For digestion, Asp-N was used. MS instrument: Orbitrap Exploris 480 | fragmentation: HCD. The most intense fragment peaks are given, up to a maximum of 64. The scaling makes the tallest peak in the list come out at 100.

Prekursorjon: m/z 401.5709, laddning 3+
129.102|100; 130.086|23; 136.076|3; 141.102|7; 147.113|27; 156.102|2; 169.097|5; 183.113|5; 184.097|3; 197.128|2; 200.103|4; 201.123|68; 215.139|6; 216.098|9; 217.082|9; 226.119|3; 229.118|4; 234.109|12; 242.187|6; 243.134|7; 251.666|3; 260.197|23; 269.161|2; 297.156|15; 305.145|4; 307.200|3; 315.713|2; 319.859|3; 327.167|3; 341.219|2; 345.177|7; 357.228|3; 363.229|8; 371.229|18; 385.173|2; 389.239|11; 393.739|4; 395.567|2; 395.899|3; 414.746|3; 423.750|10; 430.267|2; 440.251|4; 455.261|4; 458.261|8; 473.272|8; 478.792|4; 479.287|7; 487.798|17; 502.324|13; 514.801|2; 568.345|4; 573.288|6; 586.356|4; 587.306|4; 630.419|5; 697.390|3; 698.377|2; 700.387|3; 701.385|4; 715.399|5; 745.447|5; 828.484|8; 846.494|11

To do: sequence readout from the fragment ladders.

Converting the precursor at m/z 401.5709 (3+) to neutral mass gives 1201.691 Da.

Reading the y ions from the C-terminus, with water plus a proton (19.018) as the start:
y1 147.113: +128.095 = K
y2 260.197: +113.084 = L/I
y3 389.239: +129.042 = E
y4 502.324: +113.085 = L/I
y5 630.419: +128.095 = K
y6 745.447: +115.028 = D
y7 846.494: +101.047 = T
Step from the final y ion to the whole peptide (MH+): 356.20 = a gap (residues unknown)

Reading from the N-terminal end, the b series starts at a proton (1.007):
b2 229.118: +228.111 = maybe D + L/I, or E + V, or M + P; order not shown
b4 458.261: +229.143 = maybe K + T; order not shown
b5 573.288: +115.027 = D
b6 701.385: +128.097 = K

Between the cleavages of b 229.118 and y 846.494, by the precursor mass: 128.09 = K

Result: (228.111 Da)KTDKLELK, incomplete where a mass is shown. Each L may be isoleucine.

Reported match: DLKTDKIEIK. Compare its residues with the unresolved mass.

228.111: DL, 228.111 by calculation
Its calculated mass is 1201.692 Da, and the precursor gives 1201.691.

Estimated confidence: 0.99
Fragment matches: 147.11 (y1), 260.20 (y2), 389.24 (y3), 502.32 (y4), 251.67 (y4^2), 630.42 (y5), 315.71 (y5^2), 745.45 (y6), 846.49 (y7), 423.75 (y7^2), 487.80 (y8^2), 363.23 (y9^3), 229.12 (b2), 458.26 (b4), 573.29 (b5), 701.39 (b6), 129.10 (y1-18), 130.09 (y1-17), 242.19 (y2-18), 371.23 (y3-18), 307.20 (y5-17^2), 828.48 (y7-18), 414.75 (y7-18^2), 478.79 (y8-18^2), 479.29 (y8-17^2), 440.25 (b4-18), 201.12 (a2), 430.27 (a4), 395.57 (precursor-18^3), 395.90 (precursor-17^3), 215.14 (int(IE-28)), 217.08 (int(TD)), 243.13 (int(IE)), 327.17 (int(KTD-18)), 345.18 (int(KTD)), 473.27 (int(KTDK))